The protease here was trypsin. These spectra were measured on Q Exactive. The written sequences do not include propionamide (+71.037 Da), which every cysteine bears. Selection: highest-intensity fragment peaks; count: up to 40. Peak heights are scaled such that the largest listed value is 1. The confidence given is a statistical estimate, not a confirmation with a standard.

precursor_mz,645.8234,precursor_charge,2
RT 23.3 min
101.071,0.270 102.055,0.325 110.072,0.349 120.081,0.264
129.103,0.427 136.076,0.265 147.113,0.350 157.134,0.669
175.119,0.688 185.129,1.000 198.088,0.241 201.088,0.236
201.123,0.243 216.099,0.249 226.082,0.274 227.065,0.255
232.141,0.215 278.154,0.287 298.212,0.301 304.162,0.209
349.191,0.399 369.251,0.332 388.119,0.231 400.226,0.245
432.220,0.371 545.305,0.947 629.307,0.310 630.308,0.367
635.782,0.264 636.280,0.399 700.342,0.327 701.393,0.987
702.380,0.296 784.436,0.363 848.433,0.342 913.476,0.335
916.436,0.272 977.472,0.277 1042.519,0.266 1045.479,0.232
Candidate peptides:
- LAEEM[Oxidation]GVLQER	99%
PTMs: oxidation on M5
Share of listed intensity explained: 48%
Bonds covered: 8 of 10
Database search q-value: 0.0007
Residues whose order the peaks leave open: L1-A2, G6-V7
Fragment ions:
101.071,0.270(imm(Q)) 102.055,0.325(imm(E)) 110.072,0.349(none) 120.081,0.264(none)
129.103,0.427(none) 136.076,0.265(none) 147.113,0.350(none) 157.134,0.669(a2)
175.119,0.688(y1) 185.129,1.000(b2) 198.088,0.241(none) 201.088,0.236(none)
201.123,0.243(none) 216.099,0.249(none) 226.082,0.274(none) 227.065,0.255(none)
232.141,0.215(none) 278.154,0.287(none) 298.212,0.301(none) 304.162,0.209(y2)
349.191,0.399(none) 369.251,0.332(none) 388.119,0.231(none) 400.226,0.245(none)
432.220,0.371(y3) 545.305,0.947(y4) 629.307,0.310(none) 630.308,0.367(none)
635.782,0.264(none) 636.280,0.399(none) 700.342,0.327(none) 701.393,0.987(y6)
702.380,0.296(none) 784.436,0.363(y7-CH4SO) 848.433,0.342(y7) 913.476,0.335(y8-CH4SO)
916.436,0.272(none) 977.472,0.277(y8) 1042.519,0.266(y9-CH4SO) 1045.479,0.232(none)